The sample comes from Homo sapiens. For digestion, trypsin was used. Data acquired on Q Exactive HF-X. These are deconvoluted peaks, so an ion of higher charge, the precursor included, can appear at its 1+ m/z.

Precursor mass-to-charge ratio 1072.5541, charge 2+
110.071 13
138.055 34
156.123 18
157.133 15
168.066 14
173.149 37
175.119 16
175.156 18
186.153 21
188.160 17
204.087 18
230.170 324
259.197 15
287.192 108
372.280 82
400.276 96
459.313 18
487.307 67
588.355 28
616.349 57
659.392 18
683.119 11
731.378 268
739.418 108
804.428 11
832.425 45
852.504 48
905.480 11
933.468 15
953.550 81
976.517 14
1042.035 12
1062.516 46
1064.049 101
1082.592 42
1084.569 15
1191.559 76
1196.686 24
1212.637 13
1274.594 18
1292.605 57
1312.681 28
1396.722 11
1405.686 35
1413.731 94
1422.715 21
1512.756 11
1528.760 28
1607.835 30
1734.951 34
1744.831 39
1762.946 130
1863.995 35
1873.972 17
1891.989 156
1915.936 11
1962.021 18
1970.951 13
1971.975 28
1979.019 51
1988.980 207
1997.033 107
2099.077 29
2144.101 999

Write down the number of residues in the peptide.
Number of residues: 15.

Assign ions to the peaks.
precursor	2144.101
intact tag	230.170
b5	731.378
b13	1891.989
b12	1762.946
y4	739.418
b1	287.192
precursor-17^2	1064.049
b2	400.276
y10	1413.731
a2	372.280
y6	953.550
b9	1191.559
b3	487.307
b4	616.349
b10	1292.605
b14	1979.019
y5	852.504
b8	1062.516
b6	832.425
y7	1082.592
y13	1744.831
b11	1405.686
a13	1863.995
a12	1734.951
a4	588.355
y9	1312.681
y11	1528.760
b10-18	1274.594
a3	459.313
b13-18	1873.972
b7	933.468
a1	259.197
a7	905.480
a6	804.428

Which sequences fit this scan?
* (tmt)-GLSEDTTEETLK(tmt)ESF (99%)

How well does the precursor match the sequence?
Theoretical m/z 1072.5542; mass error -0.1 ppm.

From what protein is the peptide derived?
Nucleolin (NCL, P19338), residues 578 to 592.

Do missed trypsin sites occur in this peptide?
1 found, after K12.

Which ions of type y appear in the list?
y4, y5, y6, y7, y9, y10, y11 and y13.